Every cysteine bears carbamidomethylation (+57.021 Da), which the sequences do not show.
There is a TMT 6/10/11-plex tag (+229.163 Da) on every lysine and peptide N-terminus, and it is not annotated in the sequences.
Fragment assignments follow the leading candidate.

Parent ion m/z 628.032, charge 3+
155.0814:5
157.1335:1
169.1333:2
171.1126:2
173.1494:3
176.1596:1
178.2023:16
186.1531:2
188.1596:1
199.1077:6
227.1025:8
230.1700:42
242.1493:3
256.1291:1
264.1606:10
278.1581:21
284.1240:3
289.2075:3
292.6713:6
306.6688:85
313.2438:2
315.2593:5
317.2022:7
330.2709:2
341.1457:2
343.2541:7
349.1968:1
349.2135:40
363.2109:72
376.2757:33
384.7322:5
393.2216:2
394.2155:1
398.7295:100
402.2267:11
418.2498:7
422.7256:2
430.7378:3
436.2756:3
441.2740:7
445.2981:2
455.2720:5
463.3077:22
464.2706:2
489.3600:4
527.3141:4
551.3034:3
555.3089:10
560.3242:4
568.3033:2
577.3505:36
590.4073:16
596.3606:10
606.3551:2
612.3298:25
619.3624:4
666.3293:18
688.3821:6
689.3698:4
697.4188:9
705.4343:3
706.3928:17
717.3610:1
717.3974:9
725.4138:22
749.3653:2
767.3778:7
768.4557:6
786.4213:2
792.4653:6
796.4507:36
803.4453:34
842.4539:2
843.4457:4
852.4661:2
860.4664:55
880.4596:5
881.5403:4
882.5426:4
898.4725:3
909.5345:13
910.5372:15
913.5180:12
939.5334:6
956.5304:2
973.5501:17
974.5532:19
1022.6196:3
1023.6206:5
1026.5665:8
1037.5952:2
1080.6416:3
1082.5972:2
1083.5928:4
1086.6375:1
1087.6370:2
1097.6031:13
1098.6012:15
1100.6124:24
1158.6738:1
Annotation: 155.0814 internal GP, 171.1126 internal GL, 199.1077 internal PE-CO, 227.1025 internal PE, 230.1700 tag ion, 242.1493 internal GLA, 278.1581 b3 2+, 284.1240 internal GPE, 289.2075 a1, 306.6688 b4 2+, 317.2022 b1, 341.1457 internal PEN, 363.2109 b5 2+, 376.2757 y1, 393.2216 y5-H2O 2+, 398.7295 b6 2+, 402.2267 y5 2+, 418.2498 b2, 430.7378 y6 2+, 445.2981 y2-H2O, 455.2720 b7 2+, 463.3077 y2, 527.3141 a3, 555.3089 b3, 560.3242 y3-NH3, 577.3505 y3, 612.3298 b4, 688.3821 y4-H2O, 689.3698 y4-NH3, 697.4188 a5, 706.3928 y4, 725.4138 b5, 768.4557 a6, 786.4213 y5-NH3, 796.4507 b6, 803.4453 y5, 842.4539 y6-H2O, 843.4457 y6-NH3, 860.4664 y6, 881.5403 a7, 909.5345 b7, 910.5372 b7 13C, 956.5304 y7-NH3, 973.5501 y7, 974.5532 y7 13C, 1022.6196 b8, 1086.6375 y8, 1158.6738 b10-H2O
Interpretation: STHGLAILGPENSK
Est. probability: 0.99
Other contenders: none in contention
Modified residues: only the fixed ones
Formula: C77[13C]8H142N20[15N]2O25
Monoisotopic mass: 1881.0726 Da
Bond coverage: 13 of 13
Order not fixed by the main ion series: none

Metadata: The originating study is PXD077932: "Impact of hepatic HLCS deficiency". Species of origin: Mus musculus. Sample details: run type: fraction series; material: liver; genotype: Hlcs floxed; time: 24 h fasted; tmt mix: eGFP-injected control and iCre-injected Hlcs liver knockout; fraction: 7. Digestion: trypsin. Run on Orbitrap Fusion Lumos, fragmented with HCD.